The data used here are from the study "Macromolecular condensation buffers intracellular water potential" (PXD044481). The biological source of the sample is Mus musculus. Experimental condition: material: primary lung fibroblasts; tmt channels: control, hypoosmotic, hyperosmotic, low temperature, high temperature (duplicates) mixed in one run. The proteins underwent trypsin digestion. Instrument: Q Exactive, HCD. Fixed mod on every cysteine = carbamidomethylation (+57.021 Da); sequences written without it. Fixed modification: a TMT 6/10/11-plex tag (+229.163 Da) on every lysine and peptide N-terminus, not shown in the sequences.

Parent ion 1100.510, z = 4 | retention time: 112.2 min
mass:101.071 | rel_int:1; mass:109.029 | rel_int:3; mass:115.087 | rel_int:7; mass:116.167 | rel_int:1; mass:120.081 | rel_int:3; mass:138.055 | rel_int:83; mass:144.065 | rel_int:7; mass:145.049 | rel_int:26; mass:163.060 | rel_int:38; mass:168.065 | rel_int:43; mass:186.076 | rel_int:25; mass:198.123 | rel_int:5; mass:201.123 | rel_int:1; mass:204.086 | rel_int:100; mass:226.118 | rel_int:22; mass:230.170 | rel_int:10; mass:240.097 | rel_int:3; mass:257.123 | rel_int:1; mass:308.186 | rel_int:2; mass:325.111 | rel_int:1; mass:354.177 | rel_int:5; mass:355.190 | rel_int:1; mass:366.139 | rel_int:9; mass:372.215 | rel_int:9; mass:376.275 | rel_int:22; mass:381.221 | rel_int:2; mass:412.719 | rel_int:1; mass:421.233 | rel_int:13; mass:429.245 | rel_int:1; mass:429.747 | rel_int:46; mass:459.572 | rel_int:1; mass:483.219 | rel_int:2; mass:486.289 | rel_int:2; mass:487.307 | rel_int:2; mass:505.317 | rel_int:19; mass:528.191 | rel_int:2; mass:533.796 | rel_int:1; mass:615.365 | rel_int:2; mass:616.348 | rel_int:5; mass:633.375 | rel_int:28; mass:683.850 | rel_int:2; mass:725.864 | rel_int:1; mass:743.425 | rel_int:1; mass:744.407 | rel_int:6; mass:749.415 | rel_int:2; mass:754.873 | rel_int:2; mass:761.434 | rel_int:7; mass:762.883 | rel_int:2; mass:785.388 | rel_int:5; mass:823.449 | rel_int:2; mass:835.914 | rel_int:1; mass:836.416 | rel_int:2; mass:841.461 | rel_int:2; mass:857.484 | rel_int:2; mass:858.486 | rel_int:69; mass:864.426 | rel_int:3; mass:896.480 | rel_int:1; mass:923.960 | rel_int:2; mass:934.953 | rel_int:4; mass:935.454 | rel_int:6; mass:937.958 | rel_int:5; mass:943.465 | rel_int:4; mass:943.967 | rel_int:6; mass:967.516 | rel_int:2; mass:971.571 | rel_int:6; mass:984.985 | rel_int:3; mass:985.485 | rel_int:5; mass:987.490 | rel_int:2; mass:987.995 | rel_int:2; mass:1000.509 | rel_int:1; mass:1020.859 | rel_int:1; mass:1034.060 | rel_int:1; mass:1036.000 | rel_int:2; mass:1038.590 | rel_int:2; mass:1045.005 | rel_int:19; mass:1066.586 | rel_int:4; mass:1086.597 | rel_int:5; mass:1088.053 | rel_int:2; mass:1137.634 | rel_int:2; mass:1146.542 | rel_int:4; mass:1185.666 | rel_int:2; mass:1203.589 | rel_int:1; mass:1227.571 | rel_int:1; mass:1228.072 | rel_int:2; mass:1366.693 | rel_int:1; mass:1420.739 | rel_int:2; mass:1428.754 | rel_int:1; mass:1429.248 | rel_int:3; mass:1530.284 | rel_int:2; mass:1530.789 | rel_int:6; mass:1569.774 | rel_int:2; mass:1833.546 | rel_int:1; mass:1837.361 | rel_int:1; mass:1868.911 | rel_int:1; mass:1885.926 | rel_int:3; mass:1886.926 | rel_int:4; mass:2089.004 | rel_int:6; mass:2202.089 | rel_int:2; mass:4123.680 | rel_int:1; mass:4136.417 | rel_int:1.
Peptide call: YRAEFAVAN[Glycan:HexNAc2Hex7]DTGFVDIPQQEK at M+2 (90%)
Formula: C181[13C]8H296N32[15N]2O84
Cleavages seen: 14 of 20
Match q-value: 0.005
Protein: Procathepsin L (Ctsl, P06797)
Organism: Mus musculus
Neutral mass: 4398.011 Da (M+2 peak)
Order not shown by the fragments: Y1-E4, A8-D10, T11-G12
Interpreted peaks: y1 (376.275) | y2 (505.317) | y3 (633.375) | y4 (761.434) | y4^2 (381.221) | y5 (858.486) | y5^2 (429.747) | y6 (971.571) | y6^2 (486.289) | y7 (1086.597) | y8 (1185.666) | b4 (749.415) | b5 (896.480) | b6 (967.516) | b7 (1066.586) | b7^2 (533.796) | b10 (1366.693) | b10^2 (683.850) | b12^2 (762.883) | b13^2 (836.416) | b15 (1885.926) | b15^2 (943.465) | y2-H2O (487.307) | y3-H2O (615.365) | y3-NH3 (616.348) | y3-H2O^2 (308.186) | y4-H2O (743.425) | y4-NH3 (744.407) | y4-H2O^2 (372.215) | y5-NH3 (841.461) | y5-NH3^2 (421.233) | b11-NH3^2 (725.864) | b15-NH3 (1868.911) | b15-NH3^2 (934.953) | a7 (1038.590) | HexNAc fragment oxonium (138.055) | HexNAc fragment oxonium (144.065) | HexNAc-2H2O oxonium (168.065) | HexNAc-H2O oxonium (186.076) | HexNAc oxonium (204.086) | HexHexNAc oxonium (366.139) | Hex2HexNAc oxonium (528.191) | Y5^4 (937.958) | Y0^2 (1428.754) | Y1^2 (1530.284) | int PQ-CO (198.123) | int PQ (226.118) | int QQ (257.123) | int PQQ (354.177) | int PQQE (483.219) | Q immonium (101.071) | F immonium (120.081) | tag ion (230.170) | b15-NH3^2+i (935.454) | b15^2+i (943.967) | Y0^2+i (1429.248) | Y1^2+i (1530.789) | b15+i (1886.926)